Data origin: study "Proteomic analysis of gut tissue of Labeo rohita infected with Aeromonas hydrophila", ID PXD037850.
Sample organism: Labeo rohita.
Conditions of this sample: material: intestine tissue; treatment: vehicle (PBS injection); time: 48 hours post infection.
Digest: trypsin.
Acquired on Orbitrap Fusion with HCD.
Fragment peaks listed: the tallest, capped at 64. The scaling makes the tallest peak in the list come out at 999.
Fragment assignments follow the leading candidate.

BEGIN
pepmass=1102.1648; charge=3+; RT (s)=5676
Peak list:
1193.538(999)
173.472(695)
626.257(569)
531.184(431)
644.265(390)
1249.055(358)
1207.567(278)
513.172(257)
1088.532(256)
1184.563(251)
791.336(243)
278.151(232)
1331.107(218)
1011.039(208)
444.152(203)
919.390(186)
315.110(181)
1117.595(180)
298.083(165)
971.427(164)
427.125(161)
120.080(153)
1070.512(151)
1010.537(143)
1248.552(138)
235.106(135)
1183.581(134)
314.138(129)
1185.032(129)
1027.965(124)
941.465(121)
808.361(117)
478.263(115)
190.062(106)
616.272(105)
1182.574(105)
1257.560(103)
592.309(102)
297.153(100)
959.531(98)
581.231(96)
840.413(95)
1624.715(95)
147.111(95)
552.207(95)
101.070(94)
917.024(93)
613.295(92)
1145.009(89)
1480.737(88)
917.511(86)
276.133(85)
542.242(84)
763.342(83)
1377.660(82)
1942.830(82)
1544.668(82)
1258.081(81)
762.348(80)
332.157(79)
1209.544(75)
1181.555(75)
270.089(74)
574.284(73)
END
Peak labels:
147.111,y1 +K
278.151,y2 +M
478.263,y4 +SI
592.309,y5 +N
840.413,y7 +TF
941.465,y8 +T
1070.512,y9 +E
1207.567,y10 +H
1377.660,y12 +GI
1624.715,y14 +SC(cam)
971.427,y17²⁺ +GME
1027.965,y18²⁺ +L
1145.009,y20²⁺ +SF
1193.538,y21²⁺ +P
1257.560,y22²⁺ +Q
1331.107,y23²⁺ +F
315.110,b2 +(cam)-C(cam)P
444.152,b3 +E
531.184,b4 +S
644.265,b5 +L
791.336,b6 +F
919.390,b7 +Q
1185.032,y21-NH3²⁺
1248.552,y22-H2O²⁺
1249.055,y22-NH3²⁺
513.172,b4-H2O
626.257,b5-H2O
190.062,a1
616.272,a5
763.342,a6
235.106,int. SF
276.133,int. FQ
332.157,int. PSF
574.284,int. PESLF
101.070,immonium Q
120.080,immonium F
Ranked matches: {"(cam)-C(cam)PESLFQPSFLGMESC(cam)GIHETTFNSIMK": "likely, 75%"}
Observed mass: 3303.473 Da